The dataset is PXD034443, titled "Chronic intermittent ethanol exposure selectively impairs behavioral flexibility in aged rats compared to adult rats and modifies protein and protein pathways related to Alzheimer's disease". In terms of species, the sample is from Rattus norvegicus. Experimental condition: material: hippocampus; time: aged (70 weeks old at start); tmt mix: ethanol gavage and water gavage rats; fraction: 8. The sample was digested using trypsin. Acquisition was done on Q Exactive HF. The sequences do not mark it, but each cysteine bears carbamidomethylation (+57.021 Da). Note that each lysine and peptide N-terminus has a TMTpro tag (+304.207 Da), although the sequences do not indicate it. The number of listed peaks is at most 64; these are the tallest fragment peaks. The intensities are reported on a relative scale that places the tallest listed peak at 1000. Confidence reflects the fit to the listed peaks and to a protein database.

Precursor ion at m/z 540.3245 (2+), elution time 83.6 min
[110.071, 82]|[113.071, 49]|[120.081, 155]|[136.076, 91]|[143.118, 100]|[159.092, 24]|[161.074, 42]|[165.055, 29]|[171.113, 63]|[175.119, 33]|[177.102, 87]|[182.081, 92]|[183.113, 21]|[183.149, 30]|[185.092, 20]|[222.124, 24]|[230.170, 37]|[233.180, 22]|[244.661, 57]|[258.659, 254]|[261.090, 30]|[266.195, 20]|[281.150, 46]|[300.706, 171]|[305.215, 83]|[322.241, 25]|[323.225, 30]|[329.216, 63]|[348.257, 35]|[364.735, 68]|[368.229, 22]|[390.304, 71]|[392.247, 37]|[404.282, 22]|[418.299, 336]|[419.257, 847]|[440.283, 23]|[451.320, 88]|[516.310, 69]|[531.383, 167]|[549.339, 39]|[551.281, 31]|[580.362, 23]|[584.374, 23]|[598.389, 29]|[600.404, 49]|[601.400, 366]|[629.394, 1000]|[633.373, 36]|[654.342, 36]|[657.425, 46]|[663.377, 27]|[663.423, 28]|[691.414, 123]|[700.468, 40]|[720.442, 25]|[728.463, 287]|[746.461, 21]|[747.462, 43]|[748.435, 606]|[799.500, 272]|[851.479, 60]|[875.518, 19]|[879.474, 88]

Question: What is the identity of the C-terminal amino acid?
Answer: Residue: tyrosine (Y).

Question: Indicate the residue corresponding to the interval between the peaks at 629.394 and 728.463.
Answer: gap=99.069; residue=valine (V); residue mass=99.068

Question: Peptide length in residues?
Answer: Residues: 7.

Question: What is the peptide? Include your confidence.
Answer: NPLVAVY, probability 0.98

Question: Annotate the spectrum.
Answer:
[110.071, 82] ?|[113.071, 49] ?|[120.081, 155] ?|[136.076, 91] Y immonium|[143.118, 100] int(VA-CO)|[159.092, 24] ?|[161.074, 42] ?|[165.055, 29] ?|[171.113, 63] int(VA)|[175.119, 33] ?|[177.102, 87] ?|[182.081, 92] y1|[183.113, 21] ?|[183.149, 30] ?|[185.092, 20] ?|[222.124, 24] ?|[230.170, 37] ?|[233.180, 22] ?|[244.661, 57] ?|[258.659, 254] ?|[261.090, 30] ?|[266.195, 20] ?|[281.150, 46] y2|[300.706, 171] ?|[305.215, 83] intact tag|[322.241, 25] ?|[323.225, 30] ?|[329.216, 63] ?|[348.257, 35] ?|[364.735, 68] ?|[368.229, 22] ?|[390.304, 71] ?|[392.247, 37] ?|[404.282, 22] ?|[418.299, 336] ?|[419.257, 847] b1|[440.283, 23] ?|[451.320, 88] ?|[516.310, 69] b2|[531.383, 167] ?|[549.339, 39] ?|[551.281, 31] ?|[580.362, 23] ?|[584.374, 23] ?|[598.389, 29] ?|[600.404, 49] ?|[601.400, 366] a3|[629.394, 1000] b3|[633.373, 36] ?|[654.342, 36] ?|[657.425, 46] ?|[663.377, 27] ?|[663.423, 28] ?|[691.414, 123] ?|[700.468, 40] a4|[720.442, 25] ?|[728.463, 287] b4|[746.461, 21] ?|[747.462, 43] ?|[748.435, 606] ?|[799.500, 272] b5|[851.479, 60] ?|[875.518, 19] ?|[879.474, 88] ?

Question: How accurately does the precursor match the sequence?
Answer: Theoretical m/z = 540.3246, thus error = -0.3 ppm.

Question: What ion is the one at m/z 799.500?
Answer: The annotation at m/z 799.500 is b5, which stands for the first 5 residues (NPLVA), charge 1+.

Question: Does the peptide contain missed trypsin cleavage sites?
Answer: No site was missed.